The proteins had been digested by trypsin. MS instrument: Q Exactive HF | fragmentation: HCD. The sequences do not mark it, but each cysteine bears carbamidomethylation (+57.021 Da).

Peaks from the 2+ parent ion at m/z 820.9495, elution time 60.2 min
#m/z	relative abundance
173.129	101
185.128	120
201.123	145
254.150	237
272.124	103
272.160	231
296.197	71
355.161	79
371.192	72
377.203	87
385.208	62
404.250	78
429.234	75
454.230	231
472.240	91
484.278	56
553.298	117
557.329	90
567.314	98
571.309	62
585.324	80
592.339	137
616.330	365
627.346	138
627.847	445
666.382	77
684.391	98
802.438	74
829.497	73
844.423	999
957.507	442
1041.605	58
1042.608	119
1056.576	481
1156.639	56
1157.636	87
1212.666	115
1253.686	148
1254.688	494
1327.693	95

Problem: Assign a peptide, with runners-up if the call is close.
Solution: LSLDGVVLPMPDSVAK
Reliability: 0.99

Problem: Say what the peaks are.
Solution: y8 = 844.42, y10 = 1056.58, y9 = 957.51, y6 = 616.33, b2 = 201.12, y12 = 1212.67, internal-DGV = 272.12, a2 = 173.13, b7 = 684.39, b6-H2O = 567.31, y13 = 1327.69, a6 = 557.33, b6 = 585.32, y4 = 404.25, b7-H2O = 666.38, b4 = 429.23, internal-DGVV = 371.19, b3-H2O = 296.20, internal-LDGV = 385.21

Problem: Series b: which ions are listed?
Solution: b2, b4, b6 and b7.

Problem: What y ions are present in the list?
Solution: y4, y6, y8, y9, y10, y12 and y13.